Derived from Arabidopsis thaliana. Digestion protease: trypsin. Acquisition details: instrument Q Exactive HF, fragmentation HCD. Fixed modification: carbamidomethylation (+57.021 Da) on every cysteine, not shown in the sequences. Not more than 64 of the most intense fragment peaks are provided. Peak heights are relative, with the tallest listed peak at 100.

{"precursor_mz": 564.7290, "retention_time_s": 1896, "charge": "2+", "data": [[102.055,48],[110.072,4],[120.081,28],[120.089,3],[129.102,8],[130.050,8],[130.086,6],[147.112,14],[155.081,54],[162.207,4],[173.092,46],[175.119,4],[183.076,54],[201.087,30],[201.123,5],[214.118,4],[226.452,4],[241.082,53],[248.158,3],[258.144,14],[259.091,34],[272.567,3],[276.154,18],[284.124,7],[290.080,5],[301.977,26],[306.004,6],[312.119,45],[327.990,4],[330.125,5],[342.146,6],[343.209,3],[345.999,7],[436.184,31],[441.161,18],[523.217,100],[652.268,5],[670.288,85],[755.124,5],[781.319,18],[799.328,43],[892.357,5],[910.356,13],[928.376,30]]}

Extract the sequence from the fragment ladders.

Precursor neutral mass is 1127.443 Da (m/z 564.7290, charge state 2+).

y ions, from the C-terminus, starting at water plus a proton (19.018):
y1 147.112: +128.094 = K
y2 276.154: +129.042 = E
y3 436.184: +160.030 = C(+57.02)
y4 523.217: +87.033 = S
y5 670.288: +147.071 = F
y6 799.328: +129.040 = E
y7 928.376: +129.048 = E
How far from the last y ion to MH+? 200.07 = possibly A + E (order not shown)

The b-ion series, read from the N-terminus, with a start of 1.007 (one proton):
b2 201.087: +200.080 = possibly A + E (order not shown)
b3 330.125: +129.038 = E

These singly charged ions give only part of the sequence: [200.080 Da]EEFSCEK.

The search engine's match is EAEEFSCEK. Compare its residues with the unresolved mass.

- EA: calculated 200.080, observed 200.080
Total: 1127.444 Da calculated, 1127.443 Da from the precursor.

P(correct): 99%
What each peak is: 102.06 -> a_1, 120.08 -> imm. F, 129.10 -> y_1-H2O, 130.09 -> y_1-NH3, 147.11 -> y_1, 173.09 -> a_2, 183.08 -> b_2-H2O, 201.09 -> b_2, 241.08 -> int(EE-H2O), 258.14 -> y_2-H2O, 259.09 -> int(EE), 276.15 -> y_2, 290.08 -> int(CE), 312.12 -> b_3-H2O, 330.13 -> b_3, 436.18 -> y_3, 441.16 -> b_4-H2O, 523.22 -> y_4, 652.27 -> y_5-H2O, 670.29 -> y_5, 781.32 -> y_6-H2O, 799.33 -> y_6, 910.36 -> y_7-H2O, 928.38 -> y_7